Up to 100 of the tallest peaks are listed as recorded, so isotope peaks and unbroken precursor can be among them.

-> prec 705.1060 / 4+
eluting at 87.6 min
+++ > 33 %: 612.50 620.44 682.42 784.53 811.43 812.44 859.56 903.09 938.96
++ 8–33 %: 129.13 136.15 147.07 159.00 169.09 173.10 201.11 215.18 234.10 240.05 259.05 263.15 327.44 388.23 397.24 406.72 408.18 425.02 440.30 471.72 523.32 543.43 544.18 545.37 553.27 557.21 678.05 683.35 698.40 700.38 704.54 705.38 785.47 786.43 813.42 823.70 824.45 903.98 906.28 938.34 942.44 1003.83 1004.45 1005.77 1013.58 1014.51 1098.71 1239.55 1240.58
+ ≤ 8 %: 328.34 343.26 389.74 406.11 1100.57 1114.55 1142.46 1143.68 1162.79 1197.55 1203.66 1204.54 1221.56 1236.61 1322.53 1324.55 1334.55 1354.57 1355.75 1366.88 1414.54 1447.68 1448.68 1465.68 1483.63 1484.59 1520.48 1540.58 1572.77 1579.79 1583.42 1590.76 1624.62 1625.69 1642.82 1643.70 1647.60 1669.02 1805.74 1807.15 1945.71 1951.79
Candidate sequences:
1. (ac)-VKGLIEEMASAYEDPKEVIEFYSK [0.85]
2. something unlisted [0.15]
Mods: acetylation on the N-terminus
Chemical formula: C128H197N27O42S
Calculated mass: 2816.3830 Da
Intensity explained: 54%
Bonds covered: 17 of 23
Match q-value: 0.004
Precursor neutral mass: 2816.395 Da
Order not fixed by the main ion series: V1-L4, E17-E20
Peak annotations: 129.13 (y1-H2O), 136.15 (immonium Y), 147.07 (y1), 234.10 (y2), 397.24 (y3), 406.72 (b7 2+), 440.30 (b4), 471.72 (b8 2+), 544.18 (y4), 553.27 (b5), 620.44 (y10 2+), 678.05 (y11 2+ or b18 3+), 682.42 (b6), 683.35 (b6 isotope), 811.43 (b7), 812.44 (b7 isotope), 823.70 (y13 2+), 859.56 (y14 2+), 903.09 (y15 2+), 938.34 (y16 2+), 942.44 (b8), 1004.45 (y17 2+), 1013.58 (b9), 1014.51 (y8), 1100.57 (b10), 1142.46 (y9), 1221.56 (y10-H2O), 1239.55 (y10), 1240.58 (y10 isotope), 1334.55 (b12), 1354.57 (y11), 1355.75 (y11 isotope), 1465.68 (y12-H2O), 1483.63 (y12), 1484.59 (y12 isotope)

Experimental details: The peptides come from proteins digested with trypsin. Peptides were fragmented with HCD and the spectra were recorded on Orbitrap Fusion. The fragment scans are low resolution (about ±0.5 m/z).